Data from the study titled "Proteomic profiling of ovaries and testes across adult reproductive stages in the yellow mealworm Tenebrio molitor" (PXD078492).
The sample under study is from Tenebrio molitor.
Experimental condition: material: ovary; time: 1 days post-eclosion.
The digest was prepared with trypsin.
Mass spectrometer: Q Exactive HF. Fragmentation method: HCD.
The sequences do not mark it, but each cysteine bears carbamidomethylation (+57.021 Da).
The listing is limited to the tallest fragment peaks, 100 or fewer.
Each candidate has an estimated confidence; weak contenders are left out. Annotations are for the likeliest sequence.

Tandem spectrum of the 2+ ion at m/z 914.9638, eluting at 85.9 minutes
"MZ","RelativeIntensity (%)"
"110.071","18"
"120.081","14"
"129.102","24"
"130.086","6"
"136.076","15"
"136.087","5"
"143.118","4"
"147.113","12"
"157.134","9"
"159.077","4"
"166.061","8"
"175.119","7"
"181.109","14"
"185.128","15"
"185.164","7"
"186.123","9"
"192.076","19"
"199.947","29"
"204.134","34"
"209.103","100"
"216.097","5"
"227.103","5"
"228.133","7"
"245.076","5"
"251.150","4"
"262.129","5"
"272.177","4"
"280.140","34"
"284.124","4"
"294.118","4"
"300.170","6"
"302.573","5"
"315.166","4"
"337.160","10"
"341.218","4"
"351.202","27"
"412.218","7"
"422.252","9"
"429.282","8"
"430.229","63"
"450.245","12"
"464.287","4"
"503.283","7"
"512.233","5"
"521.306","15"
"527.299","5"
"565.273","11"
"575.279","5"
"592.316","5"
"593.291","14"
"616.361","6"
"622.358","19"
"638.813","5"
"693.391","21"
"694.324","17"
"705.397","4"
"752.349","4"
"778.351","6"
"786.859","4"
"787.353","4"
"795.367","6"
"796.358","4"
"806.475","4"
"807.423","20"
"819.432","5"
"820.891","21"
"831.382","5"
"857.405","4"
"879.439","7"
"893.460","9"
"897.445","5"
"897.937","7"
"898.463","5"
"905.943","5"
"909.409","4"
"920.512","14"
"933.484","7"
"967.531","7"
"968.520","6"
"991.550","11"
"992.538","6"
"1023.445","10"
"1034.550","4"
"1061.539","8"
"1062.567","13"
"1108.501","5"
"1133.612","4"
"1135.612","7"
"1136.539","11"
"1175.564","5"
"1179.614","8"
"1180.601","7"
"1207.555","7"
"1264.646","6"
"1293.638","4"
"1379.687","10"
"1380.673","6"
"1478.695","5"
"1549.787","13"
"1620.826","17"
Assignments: 147.113 [y1 +K] | 204.134 [y2 +G] | 351.202 [y3 +F] | 464.287 [y4 +L] | 521.306 [y5 +G] | 622.358 [y6 +T] | 693.391 [y7 +A] | 806.475 [y8 +I] | 920.512 [y9 +N] | 1034.550 [y10 +N] | 1135.612 [y11 +T] | 1264.646 [y12 +E] | 1379.687 [y13 +D] | 1549.787 [y15 +GL] | 1620.826 [y16 +A] | 879.439 [y17++ +H] | 209.103 [b2 +AH] | 280.140 [b3 +A] | 337.160 [b4 +G] | 450.245 [b5 +L] | 565.273 [b6 +D] | 694.324 [b7 +E] | 795.367 [b8 +T] | 909.409 [b9 +N] | 1023.445 [b10 +N] | 512.233 [b10++] | 1136.539 [b11 +I] | 1207.555 [b12 +A] | 1478.695 [b15 +TGL] | 129.102 [y1-H2O] | 130.086 [y1-NH3] | 186.123 [y2-H2O] | 262.129 [b3-H2O] | 181.109 [a2] | 422.252 [a5] | 905.943 [precursor-H2O++] | 157.134 [internal IA-CO] | 159.077 [internal TG] | 185.128 [internal IA] | 216.097 [internal TN] | 228.133 [internal NI] | 245.076 [internal DE] | 110.071 [imm(H)] | 120.081 [imm(F)]
Shortlist:
1. AHAGLDETNNIATGLFGK [very strong]
Calculated monoisotopic mass: 1827.9115 Da | Matched intensity: 56% | Bonds covered: 17 of 17 | Taxon: Tenebrio molitor | Precursor neutral mass: 1827.913 Da